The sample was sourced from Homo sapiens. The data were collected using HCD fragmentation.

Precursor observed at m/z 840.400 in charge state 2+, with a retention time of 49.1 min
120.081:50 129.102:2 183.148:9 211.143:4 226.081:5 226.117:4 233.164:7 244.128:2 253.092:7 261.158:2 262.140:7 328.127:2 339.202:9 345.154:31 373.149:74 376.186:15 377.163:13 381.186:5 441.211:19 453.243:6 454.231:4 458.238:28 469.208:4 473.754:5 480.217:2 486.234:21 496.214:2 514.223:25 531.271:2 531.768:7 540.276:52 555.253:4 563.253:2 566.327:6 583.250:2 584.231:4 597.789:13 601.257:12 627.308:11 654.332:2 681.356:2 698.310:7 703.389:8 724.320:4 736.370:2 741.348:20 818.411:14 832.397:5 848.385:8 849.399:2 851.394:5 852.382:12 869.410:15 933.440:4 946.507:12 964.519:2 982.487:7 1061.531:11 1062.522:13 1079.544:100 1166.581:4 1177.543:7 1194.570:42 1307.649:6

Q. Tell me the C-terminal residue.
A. Aspartate (D)

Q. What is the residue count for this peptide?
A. Length: 14 residues.

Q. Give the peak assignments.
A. 262.140 [y2 +KD] | 377.163 [y3 +D] | 514.223 [y4 +H] | 627.308 [y5 +L] | 741.348 [y6 +N] | 869.410 [y7 +Q] | 982.487 [y8 +L] | 1079.544 [y9 +P] | 540.276 [y9 2+] | 1194.570 [y10 +D] | 597.789 [y10 2+] | 1307.649 [y11 +I] | 654.332 [y11 2+] | 226.081 [b2 +(pyro)-QN] | 373.149 [b3 +F] | 486.234 [b4 +I] | 601.257 [b5 +D] | 698.310 [b6 +P] | 1166.581 [b10] | 244.128 [y2-H2O] | 496.214 [y4-H2O] | 724.320 [y6-NH3] | 851.394 [y7-H2O] | 852.382 [y7-NH3] | 1061.531 [y9-H2O] | 1062.522 [y9-NH3] | 531.271 [y9-H2O 2+] | 531.768 [y9-NH3 2+] | 1177.543 [y10-NH3] | 469.208 [b4-NH3] | 583.250 [b5-H2O] | 584.231 [b5-NH3] | 345.154 [a3] | 458.238 [a4] | 183.148 [internal PL-CO] | 211.143 [internal PL] | 233.164 [internal FI-CO] | 253.092 [internal HD] | 261.158 [internal FI] | 339.202 [internal PLQ] | 376.186 [internal FID] | 381.186 [internal HDK] | 453.243 [internal PLQN] | 454.231 [internal DPLQ] | 480.217 [internal NLHD] | 566.327 [internal PLQNL] | 703.389 [internal PLQNLH] | 120.081 [F immonium]

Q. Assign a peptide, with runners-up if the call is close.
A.
* (pyro)-QNFIDPLQNLHDKD (very strong)

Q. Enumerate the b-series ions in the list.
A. b2, b3, b4, b5, b6 and b10.

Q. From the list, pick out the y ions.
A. y2, y3, y4, y5, y6, y7, y8, y9, y10 and y11.